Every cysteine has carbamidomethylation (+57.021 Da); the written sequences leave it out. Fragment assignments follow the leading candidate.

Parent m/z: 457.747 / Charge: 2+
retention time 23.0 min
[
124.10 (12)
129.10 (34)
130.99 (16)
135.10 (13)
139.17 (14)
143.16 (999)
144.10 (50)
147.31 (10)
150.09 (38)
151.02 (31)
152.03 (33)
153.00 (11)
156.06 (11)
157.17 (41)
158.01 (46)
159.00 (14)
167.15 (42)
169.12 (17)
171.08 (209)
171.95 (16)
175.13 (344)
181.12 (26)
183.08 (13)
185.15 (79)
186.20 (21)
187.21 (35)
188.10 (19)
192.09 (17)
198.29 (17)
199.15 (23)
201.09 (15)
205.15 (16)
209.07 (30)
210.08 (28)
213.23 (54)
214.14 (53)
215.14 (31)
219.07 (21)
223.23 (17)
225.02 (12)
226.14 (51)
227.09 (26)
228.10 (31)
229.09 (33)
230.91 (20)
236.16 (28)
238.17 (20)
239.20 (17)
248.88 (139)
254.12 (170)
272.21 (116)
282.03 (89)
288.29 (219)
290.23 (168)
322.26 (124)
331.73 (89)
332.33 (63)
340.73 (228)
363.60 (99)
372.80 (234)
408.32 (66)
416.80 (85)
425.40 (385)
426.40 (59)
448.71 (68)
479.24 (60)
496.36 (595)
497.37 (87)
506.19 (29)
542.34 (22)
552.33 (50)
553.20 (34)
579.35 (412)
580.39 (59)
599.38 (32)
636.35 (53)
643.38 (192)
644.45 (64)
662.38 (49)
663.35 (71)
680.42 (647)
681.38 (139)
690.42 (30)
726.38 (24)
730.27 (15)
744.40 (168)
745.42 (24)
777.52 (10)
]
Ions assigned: 175.13 = y1, 288.29 = y2, 425.40 = y3, 496.36 = y4, 248.88 = y4²⁺, 643.38 = y5, 322.26 = y5²⁺, 744.40 = y6, 372.80 = y6²⁺, 171.08 = b2, 272.21 = b3, 157.17 = y1-H2O, 408.32 = y3-NH3, 726.38 = y6-H2O, 254.12 = b3-H2O, 143.16 = a2, 599.38 = a6, 426.40 = y3 isotope, 497.37 = y4 isotope, 644.45 = y5 isotope, 745.42 = y6 isotope
Sequences that fit:
#1 GLTM[Oxidation]AHLR [near certain]
Intensity explained: 54%; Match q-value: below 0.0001; Source protein: Phenylalanine--tRNA ligase alpha subunit (pheS, I7FN65); Organism: Mycolicibacterium smegmatis; Measured neutral mass: 913.479 Da; Residues the ladder does not order: G1-L2

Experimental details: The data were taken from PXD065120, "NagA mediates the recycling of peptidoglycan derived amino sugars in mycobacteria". The sample was obtained from Mycolicibacterium smegmatis. Cells grown in 7H9 to OD600 0.8, lysed by lysozyme, bead-beating and sonication; proteins run briefly on SDS-PAGE, in-gel trypsin digestion; nanoLC on Orbitrap Fusion, HCD, label-free. Enzymatic digestion was performed using trypsin. Instrument: Orbitrap Fusion. Fragment tolerance: 0.5 m/z.